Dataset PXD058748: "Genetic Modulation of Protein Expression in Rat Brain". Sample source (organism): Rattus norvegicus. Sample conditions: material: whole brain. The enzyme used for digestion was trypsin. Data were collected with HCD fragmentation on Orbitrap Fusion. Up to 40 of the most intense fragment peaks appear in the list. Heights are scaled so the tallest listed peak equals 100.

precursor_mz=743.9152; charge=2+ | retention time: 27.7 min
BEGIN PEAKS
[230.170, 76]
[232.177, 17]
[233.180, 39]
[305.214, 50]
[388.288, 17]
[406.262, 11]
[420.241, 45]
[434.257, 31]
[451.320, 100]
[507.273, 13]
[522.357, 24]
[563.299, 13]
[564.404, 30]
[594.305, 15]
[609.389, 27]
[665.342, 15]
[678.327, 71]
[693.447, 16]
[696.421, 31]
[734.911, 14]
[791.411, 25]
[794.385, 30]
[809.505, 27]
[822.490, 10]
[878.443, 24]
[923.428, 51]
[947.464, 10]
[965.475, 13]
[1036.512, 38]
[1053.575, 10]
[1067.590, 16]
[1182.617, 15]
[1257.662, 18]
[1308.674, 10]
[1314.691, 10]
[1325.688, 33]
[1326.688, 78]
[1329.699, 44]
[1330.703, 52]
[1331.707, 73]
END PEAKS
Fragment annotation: {"y1": 451.32, "b3": 678.33, "tag ion": 305.21, "b7": 1036.51, "b1": 434.26, "y4": 696.42, "y3": 609.39, "y5": 809.51, "b4": 791.41, "b5": 878.44, "y2": 522.36, "precursor-H2O(2+)": 734.91, "b6": 965.48, "b2": 563.30, "a1": 406.26, "b6-H2O": 947.46, "y7": 1053.58}
Sequences that fit:
1. [TMTpro]-EEDLSSAK[TMTpro], 99%
PTMs: a TMTpro tag on the N-terminus and a TMTpro tag on K8
Molecular formula: C51[13C]14H109N11[15N]4O23
Monoisotopic mass: 1485.8172 Da
Matched intensity: 42%
Backbone bonds with an ion: 7 of 7
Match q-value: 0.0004
Precursor neutral mass: 1485.816 Da
Stretches of unproven order: none